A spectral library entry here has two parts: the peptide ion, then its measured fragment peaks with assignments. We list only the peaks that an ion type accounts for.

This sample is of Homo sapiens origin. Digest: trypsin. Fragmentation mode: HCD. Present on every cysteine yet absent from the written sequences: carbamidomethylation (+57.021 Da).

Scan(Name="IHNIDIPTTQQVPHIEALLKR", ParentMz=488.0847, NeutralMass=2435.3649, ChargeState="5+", mz_values=[101.072, 110.072, 171.114, 175.120, 199.109, 200.140, 228.136, 230.114, 235.121, 251.152, 297.157, 365.195, 416.300, 478.282, 480.221, 490.310, 538.836, 556.276, 577.671, 578.005, 588.369, 593.308, 643.886, 652.402, 678.402, 706.402, 707.918, 729.470, 766.955, 842.552, 1076.664], intensity_values=[0.121, 0.209, 0.139, 0.135, 0.079, 0.076, 0.071, 0.072, 0.136, 0.365, 0.092, 0.178, 0.072, 0.106, 0.185, 0.126, 0.473, 0.072, 0.219, 0.260, 0.079, 1.000, 0.092, 0.099, 0.078, 0.458, 0.175, 0.161, 0.118, 0.177, 0.295], ion=["immonium Q", "immonium H", "int(PT-28)", "y1", "int(PT)", "y3-17^2+", "int(NI)", "int(TQ)", "int(PH)", "b2", "b5^2+", "b3", "y3", "b4", "int(HNID)", "y8^2+", "y9^2+", "int(PTTQQ)", "y15^3+", "y15^3+ 13C", "y10^2+", "b5", "y11-17^2+", "y11^2+", "a6", "b6", "y12-17^2+", "y6", "y13^2+", "y7", "y9"])
Certainty: high